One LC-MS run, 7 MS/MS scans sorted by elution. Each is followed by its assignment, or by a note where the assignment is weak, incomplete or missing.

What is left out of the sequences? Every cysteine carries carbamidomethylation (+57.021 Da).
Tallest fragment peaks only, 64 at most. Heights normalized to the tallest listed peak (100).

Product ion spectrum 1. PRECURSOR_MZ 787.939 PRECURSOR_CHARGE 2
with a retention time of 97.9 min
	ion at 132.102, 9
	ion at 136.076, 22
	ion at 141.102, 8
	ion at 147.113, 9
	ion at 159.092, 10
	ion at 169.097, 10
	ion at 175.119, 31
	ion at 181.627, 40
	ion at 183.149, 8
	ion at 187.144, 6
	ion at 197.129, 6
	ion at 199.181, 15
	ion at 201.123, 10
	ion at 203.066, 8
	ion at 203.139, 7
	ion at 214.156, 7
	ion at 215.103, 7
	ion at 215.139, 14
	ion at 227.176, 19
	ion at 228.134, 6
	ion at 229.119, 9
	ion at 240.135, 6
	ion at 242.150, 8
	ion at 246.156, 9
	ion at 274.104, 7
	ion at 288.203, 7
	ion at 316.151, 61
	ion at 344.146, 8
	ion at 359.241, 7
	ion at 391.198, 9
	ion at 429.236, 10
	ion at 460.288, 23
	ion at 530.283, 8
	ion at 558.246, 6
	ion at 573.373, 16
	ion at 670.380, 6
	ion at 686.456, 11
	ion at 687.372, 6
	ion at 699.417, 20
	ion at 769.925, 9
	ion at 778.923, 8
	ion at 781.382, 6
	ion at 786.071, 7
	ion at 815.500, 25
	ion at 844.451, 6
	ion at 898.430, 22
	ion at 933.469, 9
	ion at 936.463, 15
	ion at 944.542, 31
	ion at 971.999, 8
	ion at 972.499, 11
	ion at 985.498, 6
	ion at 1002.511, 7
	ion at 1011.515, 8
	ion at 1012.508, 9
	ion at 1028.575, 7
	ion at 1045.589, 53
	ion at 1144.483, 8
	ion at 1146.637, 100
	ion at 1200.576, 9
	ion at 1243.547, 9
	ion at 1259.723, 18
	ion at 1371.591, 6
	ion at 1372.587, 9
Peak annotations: 175.119 y1 +R | 246.156 y2 +A | 359.241 y3 +L | 460.288 y4 +T | 573.373 y5 +L | 686.456 y6 +I | 815.500 y7 +E | 944.542 y8 +E | 1045.589 y9 +T | 1146.637 y10 +T | 1259.723 y11 +L | 203.066 b2 +SD | 316.151 b3 +L | 429.236 b4 +L | 530.283 b5 +T | 187.144 int(LT-CO) | 197.129 int(LT-H2O) | 199.181 int(LL-CO) | 201.123 int(DL-CO) | 215.139 int(LT) | 227.176 int(LL) | 229.119 int(DL)
First choice: SDLLTTEEILTLAR (confident)

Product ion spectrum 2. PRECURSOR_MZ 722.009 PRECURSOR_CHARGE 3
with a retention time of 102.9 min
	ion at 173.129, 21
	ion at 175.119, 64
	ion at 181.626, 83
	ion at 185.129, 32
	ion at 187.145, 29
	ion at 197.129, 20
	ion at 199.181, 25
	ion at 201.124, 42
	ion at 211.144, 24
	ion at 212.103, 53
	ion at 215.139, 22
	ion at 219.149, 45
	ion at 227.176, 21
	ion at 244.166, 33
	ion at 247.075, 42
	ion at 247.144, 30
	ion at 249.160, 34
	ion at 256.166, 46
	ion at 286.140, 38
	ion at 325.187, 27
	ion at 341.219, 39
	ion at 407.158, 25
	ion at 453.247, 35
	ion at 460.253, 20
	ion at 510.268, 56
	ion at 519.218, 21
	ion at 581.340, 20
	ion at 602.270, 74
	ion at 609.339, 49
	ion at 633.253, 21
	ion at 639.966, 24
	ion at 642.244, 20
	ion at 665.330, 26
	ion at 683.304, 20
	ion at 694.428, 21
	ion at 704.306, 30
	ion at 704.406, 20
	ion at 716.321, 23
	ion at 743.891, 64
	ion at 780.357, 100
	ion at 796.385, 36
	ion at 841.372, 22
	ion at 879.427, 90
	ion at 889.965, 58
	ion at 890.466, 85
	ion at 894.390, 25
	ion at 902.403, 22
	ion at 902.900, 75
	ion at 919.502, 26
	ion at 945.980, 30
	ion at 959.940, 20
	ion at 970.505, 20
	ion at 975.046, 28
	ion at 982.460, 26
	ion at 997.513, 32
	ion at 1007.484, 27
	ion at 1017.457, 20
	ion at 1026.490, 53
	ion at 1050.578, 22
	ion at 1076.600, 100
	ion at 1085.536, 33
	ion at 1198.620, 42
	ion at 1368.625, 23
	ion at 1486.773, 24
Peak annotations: 665.330 y6 | 780.357 y7 +D | 879.427 y8 +V | 1026.490 y9 +F | 1368.625 y12 +PNM | 683.304 b6 | 796.385 b7 +I | 1007.484 b9 +PN | 1017.457 y18-NH3^2 | 249.160 a2
First choice: IYFGSDIPNMFVDSSCALK (probable)

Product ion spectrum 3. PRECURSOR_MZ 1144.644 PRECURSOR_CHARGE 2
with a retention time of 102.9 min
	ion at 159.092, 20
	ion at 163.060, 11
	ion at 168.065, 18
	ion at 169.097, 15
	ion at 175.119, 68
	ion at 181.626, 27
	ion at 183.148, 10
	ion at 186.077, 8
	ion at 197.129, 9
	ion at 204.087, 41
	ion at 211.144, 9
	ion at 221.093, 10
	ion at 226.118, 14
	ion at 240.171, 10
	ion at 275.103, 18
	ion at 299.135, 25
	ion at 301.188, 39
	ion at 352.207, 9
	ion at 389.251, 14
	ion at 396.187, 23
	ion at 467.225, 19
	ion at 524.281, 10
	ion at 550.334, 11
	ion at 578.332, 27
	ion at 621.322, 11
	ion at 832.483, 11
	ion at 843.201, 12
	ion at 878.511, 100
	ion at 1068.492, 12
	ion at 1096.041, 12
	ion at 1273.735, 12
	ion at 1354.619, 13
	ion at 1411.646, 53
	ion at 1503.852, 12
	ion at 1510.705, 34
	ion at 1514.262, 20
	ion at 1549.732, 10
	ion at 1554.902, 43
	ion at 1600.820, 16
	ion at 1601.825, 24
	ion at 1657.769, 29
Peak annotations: 301.188 y3 +PGK | 878.511 y10 | 1554.902 y18 | 299.135 b4 | 396.187 b5 +P | 467.225 b6 +A | 226.118 int(AGP)
First choice: [Acetyl]-AGAGPAPGLPVAGGPVVPGPGVGLPGK (possible)

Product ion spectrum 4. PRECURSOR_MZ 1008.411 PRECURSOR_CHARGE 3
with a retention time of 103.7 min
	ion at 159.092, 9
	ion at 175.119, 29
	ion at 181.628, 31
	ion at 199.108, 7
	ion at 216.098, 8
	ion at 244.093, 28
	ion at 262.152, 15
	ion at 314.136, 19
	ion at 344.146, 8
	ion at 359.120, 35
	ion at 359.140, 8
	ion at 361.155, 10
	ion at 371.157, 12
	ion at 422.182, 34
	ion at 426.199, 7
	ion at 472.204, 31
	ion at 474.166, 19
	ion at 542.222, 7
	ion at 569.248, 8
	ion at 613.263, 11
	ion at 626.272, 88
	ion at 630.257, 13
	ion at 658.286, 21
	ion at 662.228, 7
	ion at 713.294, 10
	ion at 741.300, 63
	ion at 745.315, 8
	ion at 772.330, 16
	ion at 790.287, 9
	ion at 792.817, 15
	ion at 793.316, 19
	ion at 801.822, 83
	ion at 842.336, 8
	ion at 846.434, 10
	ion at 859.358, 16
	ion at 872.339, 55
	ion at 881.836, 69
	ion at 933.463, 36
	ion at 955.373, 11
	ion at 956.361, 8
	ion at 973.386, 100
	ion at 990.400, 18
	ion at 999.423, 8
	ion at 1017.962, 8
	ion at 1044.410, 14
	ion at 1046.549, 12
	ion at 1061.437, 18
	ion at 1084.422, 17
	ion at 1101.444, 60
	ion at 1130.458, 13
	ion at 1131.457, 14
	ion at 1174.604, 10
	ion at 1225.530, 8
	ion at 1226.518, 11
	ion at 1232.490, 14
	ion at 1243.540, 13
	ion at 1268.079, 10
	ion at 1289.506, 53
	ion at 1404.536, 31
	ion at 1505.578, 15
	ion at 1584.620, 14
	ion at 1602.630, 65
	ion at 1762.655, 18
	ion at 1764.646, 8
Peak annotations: 175.119 y1 +R | 262.152 y2 +S | 422.182 y3 +C | 569.248 y4 +F | 626.272 y5 +G | 741.300 y6 +D | 371.157 y6^2 | 872.339 y7 +M | 973.386 y8 +T | 1101.444 y9 +Q | 1232.490 y10 +M | 1289.506 y11 +G | 1404.536 y12 +D | 1505.578 y13 +T | 1602.630 y14 +P | 801.822 y14^2 | 1762.655 y15 +C | 881.836 y15^2 | 244.093 b2 +NE | 359.120 b3 +D | 472.204 b4 +L | 658.286 b5 +W | 772.330 b6 +N | 859.358 b7 +S | 990.400 b8 +M | 1061.437 b9 +A | 955.373 y8-H2O | 956.361 y8-NH3 | 1084.422 y9-NH3 | 542.222 y9-H2O^2 | 1584.620 y14-H2O | 792.817 y14-H2O^2 | 842.336 b7-NH3 | 1044.410 b9-NH3 | 1130.458 b10-H2O | 1243.540 b11-H2O | 216.098 a2 | 199.108 int(PT) | 314.136 int(PTD) | 359.140 int(CPT) | 361.155 int(SIC) | 474.166 int(CPTD) | 630.257 int(PTDGMQ) | 159.092 imm W | 793.316 y14-H2O^2+i | 1131.457 b10-H2O+i
First choice: NEDLWNSMASICPTDGMQTMDGFCSR (confident)

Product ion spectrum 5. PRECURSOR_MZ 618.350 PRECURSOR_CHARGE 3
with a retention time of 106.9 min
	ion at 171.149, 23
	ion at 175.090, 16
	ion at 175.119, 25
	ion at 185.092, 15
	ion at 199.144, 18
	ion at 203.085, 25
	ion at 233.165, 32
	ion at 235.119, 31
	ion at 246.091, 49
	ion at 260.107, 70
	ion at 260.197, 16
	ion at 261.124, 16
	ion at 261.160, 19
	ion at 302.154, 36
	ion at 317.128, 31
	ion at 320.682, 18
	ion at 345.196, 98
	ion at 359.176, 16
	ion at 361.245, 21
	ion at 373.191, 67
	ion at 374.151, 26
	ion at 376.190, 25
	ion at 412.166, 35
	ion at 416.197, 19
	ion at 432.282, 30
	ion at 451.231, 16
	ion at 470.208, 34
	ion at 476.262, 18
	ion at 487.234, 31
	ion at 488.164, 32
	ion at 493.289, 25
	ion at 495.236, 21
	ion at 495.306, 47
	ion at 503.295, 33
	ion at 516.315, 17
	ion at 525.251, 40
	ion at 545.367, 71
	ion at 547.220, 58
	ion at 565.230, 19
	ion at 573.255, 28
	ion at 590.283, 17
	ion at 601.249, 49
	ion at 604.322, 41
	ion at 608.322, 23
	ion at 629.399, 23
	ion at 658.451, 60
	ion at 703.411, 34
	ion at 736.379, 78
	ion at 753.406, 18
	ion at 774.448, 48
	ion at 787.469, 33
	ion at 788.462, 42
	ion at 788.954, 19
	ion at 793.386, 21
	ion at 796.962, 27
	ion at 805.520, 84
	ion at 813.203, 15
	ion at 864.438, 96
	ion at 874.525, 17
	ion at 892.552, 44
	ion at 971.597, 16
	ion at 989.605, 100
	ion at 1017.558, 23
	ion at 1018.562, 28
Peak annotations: 260.197 y2 +LK | 361.245 y3 +T | 432.282 y4 +A | 545.367 y5 +L | 658.451 y6 +L | 805.520 y7 +F | 892.552 y8 +S | 989.605 y9 +P | 495.306 y9^2 | 796.962 y14^2 | 261.124 b2 +[Acetyl]-AF | 495.236 b4 +PH | 608.322 b5 +L | 736.379 b6 +Q | 864.438 b7 +Q | 971.597 y9-H2O | 476.262 int(PHLQ) | 604.322 int(PHLQQ)
First choice: [Acetyl]-AFPHLQQPSFLLATLK (confident)
Further peaks fit a co-eluting peptide: LFDIFSQQVATVIQSR [z=3] - 175.119 y1 | 261.160 b2 | 376.190 b3 | 503.295 y4 | 703.411 y6 | 774.448 y7

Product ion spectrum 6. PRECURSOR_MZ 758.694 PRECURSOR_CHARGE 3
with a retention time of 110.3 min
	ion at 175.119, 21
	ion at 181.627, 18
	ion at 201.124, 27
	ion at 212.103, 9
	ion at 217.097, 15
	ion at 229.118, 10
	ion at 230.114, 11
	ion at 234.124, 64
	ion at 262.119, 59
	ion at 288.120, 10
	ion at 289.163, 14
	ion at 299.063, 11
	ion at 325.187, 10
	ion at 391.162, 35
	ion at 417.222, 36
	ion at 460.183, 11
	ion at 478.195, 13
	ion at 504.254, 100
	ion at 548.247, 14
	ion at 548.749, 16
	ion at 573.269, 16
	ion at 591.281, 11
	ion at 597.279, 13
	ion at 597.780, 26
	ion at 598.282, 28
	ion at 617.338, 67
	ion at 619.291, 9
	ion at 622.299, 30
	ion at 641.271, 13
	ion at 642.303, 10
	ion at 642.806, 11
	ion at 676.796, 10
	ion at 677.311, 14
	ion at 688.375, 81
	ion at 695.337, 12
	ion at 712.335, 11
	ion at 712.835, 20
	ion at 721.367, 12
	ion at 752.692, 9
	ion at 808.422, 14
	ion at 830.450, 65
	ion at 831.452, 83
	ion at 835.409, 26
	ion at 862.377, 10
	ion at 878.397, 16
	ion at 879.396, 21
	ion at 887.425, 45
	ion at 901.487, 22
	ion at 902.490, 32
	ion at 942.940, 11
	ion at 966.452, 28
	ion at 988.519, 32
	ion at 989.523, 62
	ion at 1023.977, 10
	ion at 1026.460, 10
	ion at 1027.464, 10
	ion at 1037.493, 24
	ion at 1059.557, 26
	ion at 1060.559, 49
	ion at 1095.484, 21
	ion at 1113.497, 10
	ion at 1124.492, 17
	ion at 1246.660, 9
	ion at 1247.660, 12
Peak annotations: 175.119 y1 +R | 622.299 y5 | 721.367 y6 +V | 835.409 y7 +N | 966.452 y8 +M | 1037.493 y9 +A | 229.118 b2 +DL | 1124.492 b9 | 619.291 b10^2 +L | 201.124 a2 | 752.692 prec-H2O^3
First choice: DLDDDKFFQLAMNVCSSLR (probable)
Further peaks fit a co-eluting peptide: NFESLSEAFSVASAAAALSQNR [z=3] - 262.119 b2 | 289.163 y2 | 391.162 b3 | 417.222 y3 | 478.195 b4 | 504.254 y4 | 591.281 b5 | 617.338 y5 | 688.375 y6 | 830.450 y8 | 901.487 y9 | 988.519 y10 | 1059.557 y11

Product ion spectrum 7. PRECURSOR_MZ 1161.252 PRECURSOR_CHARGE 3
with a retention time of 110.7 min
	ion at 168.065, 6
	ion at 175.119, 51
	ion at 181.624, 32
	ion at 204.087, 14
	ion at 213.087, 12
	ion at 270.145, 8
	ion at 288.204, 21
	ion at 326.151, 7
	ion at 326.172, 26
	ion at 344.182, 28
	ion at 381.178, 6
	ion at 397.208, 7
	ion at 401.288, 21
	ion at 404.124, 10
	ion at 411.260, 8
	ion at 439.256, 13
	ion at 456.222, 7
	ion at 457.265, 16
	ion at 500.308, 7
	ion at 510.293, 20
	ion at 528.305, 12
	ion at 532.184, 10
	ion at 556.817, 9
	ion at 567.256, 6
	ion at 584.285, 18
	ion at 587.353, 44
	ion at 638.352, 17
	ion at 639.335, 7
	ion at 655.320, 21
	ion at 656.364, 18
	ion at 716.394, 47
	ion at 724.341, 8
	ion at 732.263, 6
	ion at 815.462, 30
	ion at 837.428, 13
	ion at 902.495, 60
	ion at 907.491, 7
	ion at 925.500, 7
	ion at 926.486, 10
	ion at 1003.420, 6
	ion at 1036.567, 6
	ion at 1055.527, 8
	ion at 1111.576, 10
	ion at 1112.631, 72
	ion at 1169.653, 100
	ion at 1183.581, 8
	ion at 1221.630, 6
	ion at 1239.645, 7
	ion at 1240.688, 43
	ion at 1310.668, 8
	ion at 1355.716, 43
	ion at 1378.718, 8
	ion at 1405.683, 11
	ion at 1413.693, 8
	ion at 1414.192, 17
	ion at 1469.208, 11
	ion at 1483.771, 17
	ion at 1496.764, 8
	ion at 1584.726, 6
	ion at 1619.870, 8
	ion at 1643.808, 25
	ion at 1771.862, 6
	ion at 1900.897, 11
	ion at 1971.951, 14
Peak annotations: 175.119 y1 +R | 288.204 y2 +L | 401.288 y3 +L | 587.353 y5 +GE | 716.394 y6 +E | 815.462 y7 +V | 902.495 y8 +S | 1112.631 y10 +PL | 556.817 y10^2 | 1169.653 y11 +G | 1240.688 y12 +A | 1355.716 y13 +D | 1483.771 y14 +Q | 1643.808 y15 +C | 1771.862 y16 +Q | 1900.897 y17 +E | 1971.951 y18 +A | 1413.693 y26^2 | 344.182 b3 +ETL | 457.265 b4 +L | 528.305 b5 +A | 656.364 b6 +Q | 925.500 b9 +PTA | 1111.576 b10 +W | 1239.645 b11 +Q | 1310.668 b12 +A | 1469.208 y27-NH3^2 | 213.087 b2-H2O | 326.172 b3-H2O | 439.256 b4-H2O | 510.293 b5-H2O | 638.352 b6-H2O | 639.335 b6-NH3 | 837.428 b8-NH3 | 907.491 b9-H2O | 1221.630 b11-H2O | 500.308 a5 | 270.145 int(PTA) | 404.124 int(CQD) | 456.222 int(PTAW) | 532.184 int(QCQD) | 584.285 int(PTAWQ) | 655.320 int(PTAWQA) | 1414.192 y26^2+i
First choice: ETLLAQPTAWQASIAEQCQDAGPLSVEGELLR (confident)

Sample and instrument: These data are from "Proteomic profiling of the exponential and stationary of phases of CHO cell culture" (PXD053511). The specimen is from Cricetulus griseus. A non-antibody-producing CHO-K1GS cell line was grown in shake flasks to compare the proteome of exponential and stationary growth phases. Cells were harvested at 96 h (exponential, n = 4 flasks) and at 168 h (stationary, n = 4 flasks) after seeding. The enzyme used for digestion was trypsin. Instrument and fragmentation method: Orbitrap Eclipse, HCD.